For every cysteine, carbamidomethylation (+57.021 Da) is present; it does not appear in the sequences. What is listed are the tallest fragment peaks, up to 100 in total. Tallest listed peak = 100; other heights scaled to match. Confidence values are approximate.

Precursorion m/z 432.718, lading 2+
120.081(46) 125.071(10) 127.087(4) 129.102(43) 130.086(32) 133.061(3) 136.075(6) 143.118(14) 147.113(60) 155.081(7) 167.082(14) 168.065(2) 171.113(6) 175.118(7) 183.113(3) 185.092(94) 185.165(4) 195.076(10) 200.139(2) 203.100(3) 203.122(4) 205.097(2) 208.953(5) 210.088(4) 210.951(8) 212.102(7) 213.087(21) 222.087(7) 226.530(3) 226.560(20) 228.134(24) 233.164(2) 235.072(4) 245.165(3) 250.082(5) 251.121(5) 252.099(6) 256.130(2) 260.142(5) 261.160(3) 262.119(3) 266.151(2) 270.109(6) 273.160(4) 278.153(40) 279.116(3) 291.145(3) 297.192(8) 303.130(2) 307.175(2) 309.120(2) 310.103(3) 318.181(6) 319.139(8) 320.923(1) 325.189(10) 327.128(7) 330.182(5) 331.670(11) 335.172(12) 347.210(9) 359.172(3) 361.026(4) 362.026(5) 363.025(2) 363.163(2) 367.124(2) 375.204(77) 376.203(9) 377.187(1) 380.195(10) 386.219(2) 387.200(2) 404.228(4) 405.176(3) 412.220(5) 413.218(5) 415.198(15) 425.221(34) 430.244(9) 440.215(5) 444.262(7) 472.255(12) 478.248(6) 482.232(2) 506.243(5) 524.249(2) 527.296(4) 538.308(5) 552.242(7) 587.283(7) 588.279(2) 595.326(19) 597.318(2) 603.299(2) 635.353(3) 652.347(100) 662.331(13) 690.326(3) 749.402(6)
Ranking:
1. DPGGLFMK (almost certain)
Calculated mass: 863.4211 Da
Intensity explained: 69%
Bonds covered: 7 of 7
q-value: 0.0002
Protein match: Polyamine aminopropyltransferase (speE, A0ABX5QSI4)
Protein positions: 21-28
Order taken from the database: none
Peak annotations:
| m/z | ion |
|---|---|
| 120.081 | imm F |
| 127.087 | int PG-CO |
| 129.102 | y1-H2O |
| 130.086 | y1-NH3 |
| 143.118 | int GL-CO |
| 147.113 | y1 |
| 155.081 | int PG |
| 171.113 | int GL |
| 185.092 | a2 |
| 195.076 | b2-H2O |
| 212.102 | int PGG |
| 213.087 | b2 |
| 228.134 | int GGL |
| 233.164 | int LF-CO |
| 251.121 | int FM-CO |
| 252.099 | b3-H2O |
| 260.142 | y2-H2O |
| 261.160 | int LF |
| 270.109 | b3 |
| 278.153 | y2 |
| 279.116 | int FM |
| 309.120 | b4-H2O |
| 318.181 | int GLF |
| 325.189 | int PGGL |
| 327.128 | b4 |
| 375.204 | y7²⁺ |
| 412.220 | a5 |
| 425.221 | y3 |
| 440.215 | b5 |
| 472.255 | int PGGLF |
| 538.308 | y4 |
| 587.283 | b6 |
| 595.326 | y5 |
| 603.299 | int PGGLFM |
| 652.347 | y6 |
| 749.402 | y7 |

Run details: The sample material stems from Fervidobacterium changbaicum. Conditions of this sample: strain: CBS-1; genome: CP026721. Proteins were digested with trypsin. Spectra from Orbitrap Exploris 480.